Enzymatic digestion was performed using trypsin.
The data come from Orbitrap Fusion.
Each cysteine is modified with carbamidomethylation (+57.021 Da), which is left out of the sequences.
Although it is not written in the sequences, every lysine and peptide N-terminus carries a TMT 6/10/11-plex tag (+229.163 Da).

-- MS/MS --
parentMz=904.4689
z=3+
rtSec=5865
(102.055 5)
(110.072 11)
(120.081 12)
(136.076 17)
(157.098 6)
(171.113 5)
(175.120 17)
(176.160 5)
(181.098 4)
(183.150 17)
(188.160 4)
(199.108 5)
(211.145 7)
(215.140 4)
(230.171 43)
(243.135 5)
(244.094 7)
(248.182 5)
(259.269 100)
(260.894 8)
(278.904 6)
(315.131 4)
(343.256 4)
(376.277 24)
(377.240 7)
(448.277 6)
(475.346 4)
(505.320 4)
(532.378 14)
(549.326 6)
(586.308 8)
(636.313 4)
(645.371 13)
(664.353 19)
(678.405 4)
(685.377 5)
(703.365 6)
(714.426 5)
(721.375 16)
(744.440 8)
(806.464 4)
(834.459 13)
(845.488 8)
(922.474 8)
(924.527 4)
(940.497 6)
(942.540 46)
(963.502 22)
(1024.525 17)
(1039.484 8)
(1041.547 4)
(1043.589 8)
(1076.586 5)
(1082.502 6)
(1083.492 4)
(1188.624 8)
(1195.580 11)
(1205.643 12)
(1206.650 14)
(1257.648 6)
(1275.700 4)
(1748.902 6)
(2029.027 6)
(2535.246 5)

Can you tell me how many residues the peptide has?
Peptide length = 22 residues.

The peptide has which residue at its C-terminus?
Arginine, symbol R.

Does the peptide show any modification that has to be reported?
Yes, the peptide bears deamidation on N4.

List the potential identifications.
FATN[Deamidated]GIELTEAEFNELVASNRR - very strong

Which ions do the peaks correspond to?
mz,ion
230.171,cleaved tag
963.502,b7
664.353,b4
1024.525,y18 2+
175.120,y1
721.375,b5
1206.650,y10 M+1
834.459,b6
1205.643,y10
120.081,Imm-F
1188.624,y10-NH3
586.308,y5-NH3
377.240,b1
1748.902,y15
549.326,b3
448.277,b2
703.365,y12 2+
102.055,Imm-E
1076.586,b8
685.377,y6-NH3
1041.547,y9-NH3
806.464,a6